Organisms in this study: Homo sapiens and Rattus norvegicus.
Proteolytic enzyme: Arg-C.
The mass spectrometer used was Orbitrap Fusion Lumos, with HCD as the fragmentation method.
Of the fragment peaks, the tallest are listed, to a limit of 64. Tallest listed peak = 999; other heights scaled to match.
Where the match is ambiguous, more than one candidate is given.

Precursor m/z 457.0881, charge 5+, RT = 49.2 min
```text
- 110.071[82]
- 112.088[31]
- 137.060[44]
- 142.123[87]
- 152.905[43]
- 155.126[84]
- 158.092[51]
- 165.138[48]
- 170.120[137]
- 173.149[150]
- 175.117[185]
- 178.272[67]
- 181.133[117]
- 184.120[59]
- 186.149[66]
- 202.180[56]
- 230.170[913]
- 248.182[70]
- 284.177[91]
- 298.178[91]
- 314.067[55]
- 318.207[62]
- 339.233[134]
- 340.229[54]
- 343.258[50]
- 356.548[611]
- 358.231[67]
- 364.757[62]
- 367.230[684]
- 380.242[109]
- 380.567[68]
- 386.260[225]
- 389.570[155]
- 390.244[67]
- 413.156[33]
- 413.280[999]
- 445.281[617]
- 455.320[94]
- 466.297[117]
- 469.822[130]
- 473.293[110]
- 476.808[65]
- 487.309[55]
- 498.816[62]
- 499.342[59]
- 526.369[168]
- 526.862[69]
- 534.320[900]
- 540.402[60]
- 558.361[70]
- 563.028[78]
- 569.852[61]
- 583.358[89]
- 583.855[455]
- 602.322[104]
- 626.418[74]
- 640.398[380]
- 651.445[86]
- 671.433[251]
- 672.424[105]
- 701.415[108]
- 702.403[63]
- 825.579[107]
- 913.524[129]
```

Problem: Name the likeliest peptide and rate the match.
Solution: (tmt)-HVEK(tmt)DVLIPK(tmt)IM(ox)R - 0.99

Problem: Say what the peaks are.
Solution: 175.117 y1, 445.281 y5++, 558.361 y7++, 563.028 y10+++, 367.230 b1, 184.120 b1++, 466.297 b2, 298.178 b3++, 476.808 b4++, 318.207 b4+++, 534.320 b5++, 356.548 b5+++, 583.855 b6++, 389.570 b6+++, 640.398 b7++, 158.092 y1-NH3, 413.280 y5-CH4SO++, 526.369 y7-CH4SO++, 339.233 a1, 455.320 int(PK(tmt)), 473.293 int(K(tmt)D), 487.309 int(EK(tmt)), 110.071 Imm-H, 112.088 Imm-R-NH3, 230.170 whole tag